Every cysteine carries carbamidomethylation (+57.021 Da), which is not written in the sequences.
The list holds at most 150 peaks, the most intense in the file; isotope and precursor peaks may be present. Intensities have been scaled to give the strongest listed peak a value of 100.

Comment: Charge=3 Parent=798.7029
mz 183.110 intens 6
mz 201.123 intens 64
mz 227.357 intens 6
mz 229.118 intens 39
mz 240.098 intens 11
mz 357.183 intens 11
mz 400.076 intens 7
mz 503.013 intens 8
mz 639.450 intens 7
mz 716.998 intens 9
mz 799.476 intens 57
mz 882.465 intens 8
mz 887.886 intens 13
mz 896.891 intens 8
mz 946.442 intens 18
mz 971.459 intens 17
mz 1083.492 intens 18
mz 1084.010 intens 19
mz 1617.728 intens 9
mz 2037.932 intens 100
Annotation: y7+ = 971.459, y15+ = 2037.932, y16++ +Q = 1083.492, b2+ +VE = 229.118, b3+ +Q = 357.183, y13-NH3++ = 887.886, a2+ = 201.123
Match: VEQFVYCRPEDSWKEHER - weak, 60%; something unlisted - weak, 40%
Measured neutral mass: 2393.087 Da

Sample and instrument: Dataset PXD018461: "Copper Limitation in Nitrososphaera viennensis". The sample was obtained from Nitrososphaera viennensis EN76. The sample: strain: EN76; material: cells; treatment: copper limitation (TETA chelator); time: 13 days; extract: TRIzol protein extract. Proteins were digested with trypsin. Instrument: Q Exactive Plus. Multiply charged fragments may be listed at their singly charged m/z, since the data were charge-deconvoluted.